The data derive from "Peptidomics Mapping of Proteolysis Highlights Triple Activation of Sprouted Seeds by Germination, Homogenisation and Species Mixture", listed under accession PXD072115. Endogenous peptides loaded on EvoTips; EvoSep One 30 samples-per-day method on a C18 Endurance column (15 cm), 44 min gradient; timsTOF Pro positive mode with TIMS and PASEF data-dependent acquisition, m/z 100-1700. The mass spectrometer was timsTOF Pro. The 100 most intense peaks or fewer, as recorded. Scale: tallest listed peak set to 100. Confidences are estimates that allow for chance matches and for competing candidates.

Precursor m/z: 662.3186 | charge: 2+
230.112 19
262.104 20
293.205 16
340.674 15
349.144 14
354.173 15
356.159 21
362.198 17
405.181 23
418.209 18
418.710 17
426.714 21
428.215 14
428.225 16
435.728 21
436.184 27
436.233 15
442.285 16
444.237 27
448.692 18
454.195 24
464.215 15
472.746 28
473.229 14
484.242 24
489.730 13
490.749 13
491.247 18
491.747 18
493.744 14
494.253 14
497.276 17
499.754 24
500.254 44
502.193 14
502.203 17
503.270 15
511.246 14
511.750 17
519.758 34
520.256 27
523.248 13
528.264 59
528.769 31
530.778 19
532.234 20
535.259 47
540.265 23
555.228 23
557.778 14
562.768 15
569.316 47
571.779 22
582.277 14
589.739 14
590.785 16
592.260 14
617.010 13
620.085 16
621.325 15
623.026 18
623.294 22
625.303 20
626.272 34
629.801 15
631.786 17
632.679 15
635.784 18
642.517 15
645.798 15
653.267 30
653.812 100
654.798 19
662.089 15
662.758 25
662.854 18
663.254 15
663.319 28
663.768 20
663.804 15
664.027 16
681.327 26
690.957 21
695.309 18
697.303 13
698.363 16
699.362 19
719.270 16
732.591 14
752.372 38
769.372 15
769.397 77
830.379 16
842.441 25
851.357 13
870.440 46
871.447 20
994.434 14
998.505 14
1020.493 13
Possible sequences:
  QGRVQEATQGSY	99%
Elemental formula: C54H86N18O21 | Theoretical neutral mass: 1322.6215 Da | Error: +0.9 ppm | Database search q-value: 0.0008 | Taxon: Cicer arietinum | Precursor neutral mass: 1322.623 Da | Residues the ladder does not order: Q1-Q5
Peaks accounted for:
m/z 340.674: b6-18(2+)
m/z 426.714: b8-18(2+)
m/z 428.215: int. VQEA
m/z 435.728: b8(2+)
m/z 436.184: y4-18
m/z 436.233: b8(2+) M+1
m/z 454.195: y4
m/z 490.749: b9-18(2+)
m/z 491.247: b9-17(2+)
m/z 491.747: b9-17(2+) M+1
m/z 499.754: b9(2+)
m/z 519.758: b10-17(2+)
m/z 520.256: b10-17(2+) M+1
m/z 528.264: b10(2+)
m/z 528.769: b10(2+) M+1
m/z 562.768: b11-18(2+)
m/z 569.316: b5
m/z 571.779: b11(2+)
m/z 626.272: y6
m/z 653.812: p-17(2+)
m/z 681.327: b6-17
m/z 698.363: b6
m/z 752.372: b7-17
m/z 769.397: b7
m/z 870.440: b8
m/z 871.447: b8 M+1
m/z 998.505: b9